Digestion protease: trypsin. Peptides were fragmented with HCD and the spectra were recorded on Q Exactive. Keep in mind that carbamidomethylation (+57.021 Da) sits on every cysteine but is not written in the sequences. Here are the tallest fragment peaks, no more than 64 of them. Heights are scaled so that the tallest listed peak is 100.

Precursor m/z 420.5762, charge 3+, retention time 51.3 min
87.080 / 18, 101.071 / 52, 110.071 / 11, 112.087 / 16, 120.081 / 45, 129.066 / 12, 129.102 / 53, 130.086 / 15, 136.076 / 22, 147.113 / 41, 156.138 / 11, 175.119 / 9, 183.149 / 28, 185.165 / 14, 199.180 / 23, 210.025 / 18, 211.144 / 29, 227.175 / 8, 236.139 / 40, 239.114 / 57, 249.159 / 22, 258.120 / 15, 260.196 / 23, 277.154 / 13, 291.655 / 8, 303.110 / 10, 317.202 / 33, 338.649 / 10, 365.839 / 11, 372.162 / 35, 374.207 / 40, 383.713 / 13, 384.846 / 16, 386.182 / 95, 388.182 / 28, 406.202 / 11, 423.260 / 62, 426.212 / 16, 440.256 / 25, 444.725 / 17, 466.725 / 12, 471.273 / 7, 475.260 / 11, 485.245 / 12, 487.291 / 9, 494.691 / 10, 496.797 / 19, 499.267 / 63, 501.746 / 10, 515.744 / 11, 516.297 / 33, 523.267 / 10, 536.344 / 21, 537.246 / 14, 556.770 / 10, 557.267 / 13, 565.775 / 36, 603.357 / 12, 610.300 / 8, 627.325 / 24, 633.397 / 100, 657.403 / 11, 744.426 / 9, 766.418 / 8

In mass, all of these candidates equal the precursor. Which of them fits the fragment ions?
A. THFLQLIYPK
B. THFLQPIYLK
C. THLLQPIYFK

B, which is THFLQPIYLK. A count of matched b and y ions gives 7 for A, 10 for B and 2 for C.

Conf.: 99%
Peaks accounted for: 101.07 = Q immonium, 110.07 = H immonium, 120.08 = F immonium, 129.10 = y1-H2O, 130.09 = y1-NH3, 136.08 = Y immonium, 147.11 = y1, 183.15 = int PI-CO, 211.14 = int PI, 239.11 = b2, 249.16 = int IY-CO, 260.20 = y2, 277.15 = int IY, 317.20 = y5++, 374.21 = int PIY, 386.18 = b3, 423.26 = y3, 471.27 = a4, 487.29 = int PIYL, 499.27 = b4, 536.34 = y4, 610.30 = b5-NH3, 627.33 = b5, 633.40 = y5, 744.43 = y6-NH3